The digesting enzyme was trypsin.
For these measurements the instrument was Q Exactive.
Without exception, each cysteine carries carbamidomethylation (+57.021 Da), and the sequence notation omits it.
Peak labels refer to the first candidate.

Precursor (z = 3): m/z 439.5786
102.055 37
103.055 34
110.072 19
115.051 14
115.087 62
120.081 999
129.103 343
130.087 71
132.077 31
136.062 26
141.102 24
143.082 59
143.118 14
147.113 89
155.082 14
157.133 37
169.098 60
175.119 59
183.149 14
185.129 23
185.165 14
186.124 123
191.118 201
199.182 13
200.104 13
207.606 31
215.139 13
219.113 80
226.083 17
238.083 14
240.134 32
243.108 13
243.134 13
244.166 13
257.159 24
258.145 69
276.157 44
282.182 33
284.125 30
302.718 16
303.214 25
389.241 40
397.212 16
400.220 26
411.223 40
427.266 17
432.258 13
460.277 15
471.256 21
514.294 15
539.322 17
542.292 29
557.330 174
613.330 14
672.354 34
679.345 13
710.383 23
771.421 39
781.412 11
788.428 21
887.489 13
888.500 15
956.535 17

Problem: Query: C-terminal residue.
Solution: Lysine [K].

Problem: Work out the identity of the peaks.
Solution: y1 147.11 | y2 276.16 | y3 389.24 | y4 460.28 | y5 557.33 | y6 672.35 | y7 771.42 | y9 956.54 | y10²⁺ 514.29 | b2 219.11 | y1-H2O 129.10 | y1-NH3 130.09 | y2-H2O 258.15 | y5-H2O 539.32 | a2 191.12 | internal AA-CO 115.09 | internal PA-CO 141.10 | internal AA 143.08 | internal AL-CO 157.13 | internal PA 169.10 | internal AL 185.13 | internal GK 186.12 | internal AAG 200.10 | internal LE-CO 215.14 | internal LE 243.13 | internal AGK 257.16 | internal PAL 282.18 | internal DPA 284.13 | internal GKVD 400.22 | internal PALE 411.22 | imm(E) 102.06 | imm(F) 120.08

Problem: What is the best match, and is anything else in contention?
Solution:
1. FAAAGKVDPALEK, 0.99

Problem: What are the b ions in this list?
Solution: b2.

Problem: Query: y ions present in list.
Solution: y1, y2, y3, y4, y5, y6, y7, y9 and y10.

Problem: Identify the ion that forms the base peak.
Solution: For m/z 120.081, the assignment is imm(F): the immonium ion of phenylalanine.